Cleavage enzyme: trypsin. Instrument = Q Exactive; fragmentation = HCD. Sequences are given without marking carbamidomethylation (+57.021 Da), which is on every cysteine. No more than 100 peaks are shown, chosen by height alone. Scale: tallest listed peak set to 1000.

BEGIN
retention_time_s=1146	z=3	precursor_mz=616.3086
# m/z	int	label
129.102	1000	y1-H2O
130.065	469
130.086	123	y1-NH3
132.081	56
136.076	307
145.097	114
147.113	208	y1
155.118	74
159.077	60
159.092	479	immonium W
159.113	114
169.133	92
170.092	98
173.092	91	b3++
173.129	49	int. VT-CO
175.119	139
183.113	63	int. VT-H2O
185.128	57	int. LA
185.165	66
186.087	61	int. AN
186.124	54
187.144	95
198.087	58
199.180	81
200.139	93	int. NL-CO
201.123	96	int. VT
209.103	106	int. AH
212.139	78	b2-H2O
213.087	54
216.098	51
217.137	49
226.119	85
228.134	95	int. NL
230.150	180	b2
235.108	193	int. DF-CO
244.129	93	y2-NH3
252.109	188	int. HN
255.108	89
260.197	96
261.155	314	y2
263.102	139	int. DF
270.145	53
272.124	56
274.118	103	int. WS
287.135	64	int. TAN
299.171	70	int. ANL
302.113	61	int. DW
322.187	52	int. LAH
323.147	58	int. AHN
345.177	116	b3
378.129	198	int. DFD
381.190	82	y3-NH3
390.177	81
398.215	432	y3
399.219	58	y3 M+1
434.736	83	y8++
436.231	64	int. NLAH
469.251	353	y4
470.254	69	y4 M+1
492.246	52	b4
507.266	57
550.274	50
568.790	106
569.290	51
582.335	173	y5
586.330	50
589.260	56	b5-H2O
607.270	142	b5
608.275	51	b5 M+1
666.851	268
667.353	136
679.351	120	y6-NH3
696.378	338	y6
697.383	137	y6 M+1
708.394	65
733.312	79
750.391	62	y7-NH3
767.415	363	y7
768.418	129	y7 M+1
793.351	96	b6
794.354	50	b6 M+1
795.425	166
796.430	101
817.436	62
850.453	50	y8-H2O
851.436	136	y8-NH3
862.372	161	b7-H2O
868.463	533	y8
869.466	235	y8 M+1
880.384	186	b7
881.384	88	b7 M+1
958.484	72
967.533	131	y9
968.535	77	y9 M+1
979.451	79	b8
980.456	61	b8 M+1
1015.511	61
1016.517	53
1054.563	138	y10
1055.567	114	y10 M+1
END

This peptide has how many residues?
It has 16 residues.

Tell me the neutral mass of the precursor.
Mass (neutral) 1845.904 Da, computed as (m/z − 1.00728) × 3.

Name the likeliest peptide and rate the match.
TKDFDWSVTANLAHNK, almost certain, 99%

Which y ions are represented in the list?
y1, y2, y3, y4, y5, y6, y7, y8, y9 and y10.

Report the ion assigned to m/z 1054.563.
The signal at m/z 1054.563 is annotated y10: the last 10 residues (SVTANLAHNK), charge 1+.

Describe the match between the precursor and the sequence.
The computed m/z is 616.3076; the error is therefore +1.6 ppm.